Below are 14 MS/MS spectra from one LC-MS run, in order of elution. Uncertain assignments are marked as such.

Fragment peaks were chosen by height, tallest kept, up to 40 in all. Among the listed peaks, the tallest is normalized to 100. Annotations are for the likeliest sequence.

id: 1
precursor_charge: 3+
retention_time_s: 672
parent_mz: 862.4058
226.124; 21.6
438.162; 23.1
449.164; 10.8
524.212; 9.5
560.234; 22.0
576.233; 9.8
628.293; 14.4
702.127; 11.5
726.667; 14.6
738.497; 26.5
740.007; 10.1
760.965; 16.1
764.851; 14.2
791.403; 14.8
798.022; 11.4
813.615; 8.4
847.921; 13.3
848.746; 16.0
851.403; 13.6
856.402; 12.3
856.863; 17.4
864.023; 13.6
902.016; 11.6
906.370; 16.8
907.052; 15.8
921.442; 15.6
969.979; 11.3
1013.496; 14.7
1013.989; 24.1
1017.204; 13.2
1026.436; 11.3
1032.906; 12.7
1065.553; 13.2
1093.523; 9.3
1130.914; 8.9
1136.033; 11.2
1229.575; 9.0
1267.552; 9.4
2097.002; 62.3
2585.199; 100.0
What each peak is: b7 560.234, precursor-18^3 856.402, y17^2 969.979, y18^2 1013.496, y18^2 13C 1013.989, y8 1065.553, y21^2 1136.033, y19 2097.002, precursor 2585.199
Sequences that fit:
1. GAADSSASSSATAAEQQQQQHQQLR, tentative

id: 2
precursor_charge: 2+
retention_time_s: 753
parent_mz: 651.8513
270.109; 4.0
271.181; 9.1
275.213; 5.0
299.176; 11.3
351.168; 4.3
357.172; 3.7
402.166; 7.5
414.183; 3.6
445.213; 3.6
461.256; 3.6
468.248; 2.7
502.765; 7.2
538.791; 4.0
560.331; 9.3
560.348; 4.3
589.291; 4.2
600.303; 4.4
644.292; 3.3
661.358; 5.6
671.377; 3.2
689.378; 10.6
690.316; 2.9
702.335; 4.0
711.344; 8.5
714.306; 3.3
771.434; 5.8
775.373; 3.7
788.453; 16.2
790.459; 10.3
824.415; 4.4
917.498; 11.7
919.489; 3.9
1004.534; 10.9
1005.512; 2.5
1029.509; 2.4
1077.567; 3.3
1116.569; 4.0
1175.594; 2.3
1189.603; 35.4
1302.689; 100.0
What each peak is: y2 275.213, b4 299.176, y9^2 502.765, y5 560.348, y6-18 671.377, y6 689.378, y7-17 771.434, y7 788.453, b9-18 824.415, y8 917.498, y9 1004.534, y12 1189.603, precursor 1302.689
Sequences that fit:
1. IGGASEVEVGEKK, confident
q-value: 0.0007
Protein: Mitochondrial chaperonin 60 (cpn60C, I2FKQ9)
Organism: Chlamydomonas reinhardtii

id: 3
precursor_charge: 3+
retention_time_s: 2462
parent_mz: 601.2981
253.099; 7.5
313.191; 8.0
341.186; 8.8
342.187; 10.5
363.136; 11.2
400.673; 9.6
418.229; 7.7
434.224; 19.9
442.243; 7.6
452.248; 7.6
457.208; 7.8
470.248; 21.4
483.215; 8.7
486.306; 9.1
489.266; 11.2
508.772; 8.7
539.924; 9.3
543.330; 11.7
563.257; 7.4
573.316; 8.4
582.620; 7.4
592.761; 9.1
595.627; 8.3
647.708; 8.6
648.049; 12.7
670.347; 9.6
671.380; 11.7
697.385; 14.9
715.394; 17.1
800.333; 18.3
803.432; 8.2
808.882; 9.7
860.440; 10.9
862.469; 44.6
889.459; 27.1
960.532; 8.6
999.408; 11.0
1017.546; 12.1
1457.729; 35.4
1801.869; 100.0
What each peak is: b7^2 400.673, b8^2 457.208, y4 543.330, b11-18^2 592.761, precursor-17^3 595.627, y6 671.380, b7 800.333, y14^2 808.882, y8 889.459, precursor 1801.869
Sequences that fit:
1. GKC(cam)TTDHISMAGPWLK, fairly confident
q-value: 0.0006
Protein: Aconitate hydratase, mitochondrial (CHLRE_01g042750v5, A0A2K3E7I5)
Organism: Chlamydomonas reinhardtii

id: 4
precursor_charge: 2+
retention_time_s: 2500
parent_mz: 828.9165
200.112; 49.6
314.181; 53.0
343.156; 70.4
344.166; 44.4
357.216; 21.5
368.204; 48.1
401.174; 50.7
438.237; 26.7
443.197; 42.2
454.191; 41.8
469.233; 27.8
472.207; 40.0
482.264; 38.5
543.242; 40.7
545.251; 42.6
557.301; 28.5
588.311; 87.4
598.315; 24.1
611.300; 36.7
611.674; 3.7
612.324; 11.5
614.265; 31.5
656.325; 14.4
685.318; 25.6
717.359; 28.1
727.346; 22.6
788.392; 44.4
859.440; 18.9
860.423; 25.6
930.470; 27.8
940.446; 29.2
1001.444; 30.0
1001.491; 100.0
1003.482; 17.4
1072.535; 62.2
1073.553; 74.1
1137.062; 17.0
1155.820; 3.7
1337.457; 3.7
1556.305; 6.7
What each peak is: b5-18 438.237, y6 588.311, b7 656.325, y7 717.359, y8 788.392, y9 859.440, y10 930.470, y11 1001.491, y12 1072.535
Sequences that fit:
1. LAAEAEAAAAAEAEAAAR, fairly confident
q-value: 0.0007
Protein: Flagellar radial spoke protein 2 (RSP2, Q6UBQ3)
Organism: Chlamydomonas reinhardtii

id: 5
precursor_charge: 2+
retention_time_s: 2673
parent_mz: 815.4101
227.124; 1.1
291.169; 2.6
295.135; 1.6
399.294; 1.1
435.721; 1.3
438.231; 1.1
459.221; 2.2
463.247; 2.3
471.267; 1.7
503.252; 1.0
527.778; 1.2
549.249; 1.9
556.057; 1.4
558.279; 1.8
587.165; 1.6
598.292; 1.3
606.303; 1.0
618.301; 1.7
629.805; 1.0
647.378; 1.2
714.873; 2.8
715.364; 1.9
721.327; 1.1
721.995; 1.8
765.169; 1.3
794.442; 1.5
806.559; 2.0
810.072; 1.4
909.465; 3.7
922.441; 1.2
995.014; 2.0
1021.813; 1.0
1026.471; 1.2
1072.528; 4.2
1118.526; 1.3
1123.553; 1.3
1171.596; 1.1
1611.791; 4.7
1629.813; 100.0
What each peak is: y3 291.169, b4 459.221, y5 463.247, b5 558.279, y7 647.378, y13^2 714.873, y8 794.442, y9 909.465, y10 1072.528, y11 1171.596, precursor 1629.813
Sequences that fit:
1. SNKEVYDFLATAGSK, fairly confident
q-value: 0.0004
Protein: Aconitate hydratase, mitochondrial (CHLRE_01g042750v5, A0A2K3E7I5)
Organism: Chlamydomonas reinhardtii

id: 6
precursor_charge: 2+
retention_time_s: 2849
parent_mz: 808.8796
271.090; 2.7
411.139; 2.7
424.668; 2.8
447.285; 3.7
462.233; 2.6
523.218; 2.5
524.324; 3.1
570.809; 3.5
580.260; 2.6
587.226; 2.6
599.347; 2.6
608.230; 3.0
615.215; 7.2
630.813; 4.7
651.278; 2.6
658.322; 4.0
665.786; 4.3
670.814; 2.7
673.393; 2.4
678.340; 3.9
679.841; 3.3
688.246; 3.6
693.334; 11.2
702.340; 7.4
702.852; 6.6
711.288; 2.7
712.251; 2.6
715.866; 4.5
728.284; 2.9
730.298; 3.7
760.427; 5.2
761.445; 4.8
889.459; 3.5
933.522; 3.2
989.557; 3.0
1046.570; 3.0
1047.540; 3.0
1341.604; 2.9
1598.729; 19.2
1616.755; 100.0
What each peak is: a5 587.226, b5 615.215, y12^2 678.340, y8 889.459, precursor 1616.755
Sequences that fit:
1. C(cam)TTDHISMAGPWLK, tentative

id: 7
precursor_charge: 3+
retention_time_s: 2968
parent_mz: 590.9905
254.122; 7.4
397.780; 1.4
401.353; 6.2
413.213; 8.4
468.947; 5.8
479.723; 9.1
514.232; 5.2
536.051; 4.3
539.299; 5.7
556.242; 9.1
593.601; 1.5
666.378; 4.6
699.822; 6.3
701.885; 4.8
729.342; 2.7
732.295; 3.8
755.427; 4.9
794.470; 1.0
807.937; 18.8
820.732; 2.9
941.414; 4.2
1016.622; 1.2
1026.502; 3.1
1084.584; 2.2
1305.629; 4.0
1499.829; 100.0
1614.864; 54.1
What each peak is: y12^2 666.378, y13^2 701.885, y15^2 807.937, y9 1016.622, y14 1499.829, y15 1614.864
Sequences that fit:
1. GVDPAEADKVDSLILTK, fairly confident
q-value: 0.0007
Protein: Peptidase M16C associated domain-containing protein (CHLRE_01g020918v5, A0A2K3E651)
Organism: Chlamydomonas reinhardtii

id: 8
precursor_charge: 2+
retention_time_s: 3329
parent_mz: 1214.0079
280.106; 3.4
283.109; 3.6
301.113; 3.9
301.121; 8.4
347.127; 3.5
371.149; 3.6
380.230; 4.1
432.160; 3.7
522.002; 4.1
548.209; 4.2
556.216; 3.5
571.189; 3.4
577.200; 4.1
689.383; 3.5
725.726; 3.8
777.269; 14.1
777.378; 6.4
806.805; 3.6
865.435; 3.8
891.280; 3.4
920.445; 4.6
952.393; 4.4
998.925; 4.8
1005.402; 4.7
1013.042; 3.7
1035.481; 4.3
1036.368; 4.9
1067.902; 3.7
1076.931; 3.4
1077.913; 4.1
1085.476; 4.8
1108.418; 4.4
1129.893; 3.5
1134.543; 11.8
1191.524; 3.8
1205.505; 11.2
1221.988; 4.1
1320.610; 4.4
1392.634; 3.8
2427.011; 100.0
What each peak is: b3 301.113, b4 432.160, y6 689.383, b7 777.269, b8-17 891.280, y8 920.445, y9 1035.481, b9 1036.368, y10 1134.543, precursor-17^2 1205.505, y12 1320.610, precursor 2427.011
Sequences that fit:
1. NADMSEEMQADAVDC(cam)ATQALEK, fairly confident
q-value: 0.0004
Protein: Dynein 8 kDa light chain, flagellar outer arm (Q39580)
Organism: Chlamydomonas reinhardtii

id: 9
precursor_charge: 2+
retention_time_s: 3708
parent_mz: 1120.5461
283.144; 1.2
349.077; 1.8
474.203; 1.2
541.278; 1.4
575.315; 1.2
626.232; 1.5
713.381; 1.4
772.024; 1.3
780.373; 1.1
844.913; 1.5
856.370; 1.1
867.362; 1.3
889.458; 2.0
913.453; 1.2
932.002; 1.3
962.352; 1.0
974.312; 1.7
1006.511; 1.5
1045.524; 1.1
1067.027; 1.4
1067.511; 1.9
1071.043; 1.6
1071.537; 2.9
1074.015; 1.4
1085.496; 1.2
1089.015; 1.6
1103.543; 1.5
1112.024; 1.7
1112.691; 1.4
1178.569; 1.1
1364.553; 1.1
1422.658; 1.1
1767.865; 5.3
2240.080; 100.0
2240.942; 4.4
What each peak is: y5 575.315, precursor-17^2 1112.024, b11 1178.569, b13 1422.658, y16 1767.865, precursor 2240.080
Sequences that fit:
1. GVGC(cam)VPIHNLMEDAATAEISR, tentative

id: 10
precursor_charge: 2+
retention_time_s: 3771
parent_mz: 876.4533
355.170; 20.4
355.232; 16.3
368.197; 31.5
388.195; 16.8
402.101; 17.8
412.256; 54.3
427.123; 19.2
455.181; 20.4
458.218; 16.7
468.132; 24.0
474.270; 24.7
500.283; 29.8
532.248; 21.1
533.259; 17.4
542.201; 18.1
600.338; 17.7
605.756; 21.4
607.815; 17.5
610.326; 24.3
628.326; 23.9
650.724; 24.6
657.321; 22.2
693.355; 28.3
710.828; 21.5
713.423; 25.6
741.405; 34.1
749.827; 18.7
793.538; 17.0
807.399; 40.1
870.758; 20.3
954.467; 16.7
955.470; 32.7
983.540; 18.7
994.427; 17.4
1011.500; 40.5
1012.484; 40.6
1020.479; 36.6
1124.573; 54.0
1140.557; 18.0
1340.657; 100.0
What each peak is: b5 412.256, b7-18 610.326, b7 628.326, y6 693.355, b8 741.405, y7 807.399, y8 954.467, y9 1011.500, y10 1124.573, y12 1340.657
Sequences that fit:
1. AAVGLSELGFNTAC(cam)ITK, fairly confident
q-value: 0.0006
Protein: Succinate dehydrogenase [ubiquinone] flavoprotein subunit, mitochondrial (CHLRE_14g619133v5, A8HP06)
Organism: Chlamydomonas reinhardtii

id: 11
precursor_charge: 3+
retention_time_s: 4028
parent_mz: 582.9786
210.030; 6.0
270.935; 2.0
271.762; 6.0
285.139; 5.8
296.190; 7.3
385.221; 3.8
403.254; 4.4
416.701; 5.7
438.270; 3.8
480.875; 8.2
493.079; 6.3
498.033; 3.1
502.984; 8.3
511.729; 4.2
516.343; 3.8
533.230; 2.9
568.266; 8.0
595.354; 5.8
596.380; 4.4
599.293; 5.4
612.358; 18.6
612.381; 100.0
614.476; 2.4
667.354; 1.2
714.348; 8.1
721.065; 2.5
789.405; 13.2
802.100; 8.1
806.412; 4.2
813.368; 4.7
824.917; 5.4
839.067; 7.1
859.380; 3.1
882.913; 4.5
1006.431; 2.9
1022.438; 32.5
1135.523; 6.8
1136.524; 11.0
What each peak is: y4-17 385.221, internal PIGGL 438.270, b9^2 511.729, b10^2 568.266, y6-17 595.354, b6 599.293, y6 612.381, b8 859.380, b9 1022.438, b10 1135.523
Sequences that fit:
1. VAGSHFMEYLPIGGLR, fairly confident
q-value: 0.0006
Protein: Aspartate aminotransferase (CHLRE_06g257950v5, A0A2K3DMH6)
Organism: Chlamydomonas reinhardtii

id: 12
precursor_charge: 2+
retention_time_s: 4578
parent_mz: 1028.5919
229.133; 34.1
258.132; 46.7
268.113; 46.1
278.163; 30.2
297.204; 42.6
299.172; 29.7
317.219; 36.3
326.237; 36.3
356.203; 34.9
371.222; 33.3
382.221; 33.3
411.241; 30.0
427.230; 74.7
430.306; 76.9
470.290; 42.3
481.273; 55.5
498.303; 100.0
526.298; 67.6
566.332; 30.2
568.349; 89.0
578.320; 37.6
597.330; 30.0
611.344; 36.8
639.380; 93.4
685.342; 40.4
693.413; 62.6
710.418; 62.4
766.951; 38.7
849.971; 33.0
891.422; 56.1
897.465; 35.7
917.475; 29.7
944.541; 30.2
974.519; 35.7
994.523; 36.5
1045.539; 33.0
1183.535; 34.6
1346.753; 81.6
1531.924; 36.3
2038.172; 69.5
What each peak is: b4 299.172, y3 317.219, b6 427.230, y4 430.306, a7 498.303, b7 526.298, b8 639.380, b9 710.418, b12 1045.539, y12 1346.753
Sequences that fit:
1. AVAGAGVLAGYDQLQVILLGK, fairly confident
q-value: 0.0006
Protein: ADP,ATP carrier protein (ABT, P27080)
Organism: Chlamydomonas reinhardtii

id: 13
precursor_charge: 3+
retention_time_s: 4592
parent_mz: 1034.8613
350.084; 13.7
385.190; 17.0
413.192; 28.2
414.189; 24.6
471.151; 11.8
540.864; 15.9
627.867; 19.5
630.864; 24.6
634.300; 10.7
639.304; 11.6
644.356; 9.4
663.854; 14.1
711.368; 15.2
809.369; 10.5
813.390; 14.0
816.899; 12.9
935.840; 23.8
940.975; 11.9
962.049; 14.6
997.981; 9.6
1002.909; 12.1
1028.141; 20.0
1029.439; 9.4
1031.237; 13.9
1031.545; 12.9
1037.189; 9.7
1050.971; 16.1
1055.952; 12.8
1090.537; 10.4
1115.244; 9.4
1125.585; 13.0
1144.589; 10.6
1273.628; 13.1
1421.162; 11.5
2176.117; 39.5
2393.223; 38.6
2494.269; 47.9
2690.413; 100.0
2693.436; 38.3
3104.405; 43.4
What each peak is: a4 385.190, b4 413.192, y22 2393.223, y23 2494.269, y25 2690.413
Sequences that fit:
1. (pyro)-QGMLPVTFANPADYDKIDPTDTISIVGLK, tentative

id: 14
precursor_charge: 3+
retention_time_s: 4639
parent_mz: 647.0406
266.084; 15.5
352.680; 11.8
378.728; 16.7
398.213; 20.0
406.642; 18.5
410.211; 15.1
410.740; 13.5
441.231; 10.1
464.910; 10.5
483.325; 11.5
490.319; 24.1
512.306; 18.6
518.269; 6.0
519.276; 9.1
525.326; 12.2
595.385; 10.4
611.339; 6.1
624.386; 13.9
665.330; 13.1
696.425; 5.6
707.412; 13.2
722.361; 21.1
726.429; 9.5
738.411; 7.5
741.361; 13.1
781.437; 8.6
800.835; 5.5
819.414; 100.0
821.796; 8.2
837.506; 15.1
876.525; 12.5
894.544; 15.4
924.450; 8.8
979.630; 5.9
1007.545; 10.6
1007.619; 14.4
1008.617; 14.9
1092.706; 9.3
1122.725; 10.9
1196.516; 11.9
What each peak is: y7-18^2 352.680, y8^2 410.211, y5 518.269, internal PELTLG 611.339, y7 722.361, y8 819.414, b8 837.506, b9-18 876.525, b9 894.544, b10 1007.619, b10 13C 1008.617
Sequences that fit:
1. LGLPELTLGIIPGFGGTQR, fairly confident
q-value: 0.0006
Protein: Uncharacterized protein (CHLRE_16g695050v5, A0A2K3CS97)
Organism: Chlamydomonas reinhardtii

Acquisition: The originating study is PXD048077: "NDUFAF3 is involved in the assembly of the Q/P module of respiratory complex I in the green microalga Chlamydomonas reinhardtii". Organism: Chlamydomonas reinhardtii. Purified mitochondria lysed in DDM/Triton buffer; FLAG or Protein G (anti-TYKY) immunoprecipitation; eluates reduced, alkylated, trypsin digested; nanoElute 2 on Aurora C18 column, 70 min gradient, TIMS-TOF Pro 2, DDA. The digestion used trypsin. Tandem mass spectra were obtained on Q Exactive.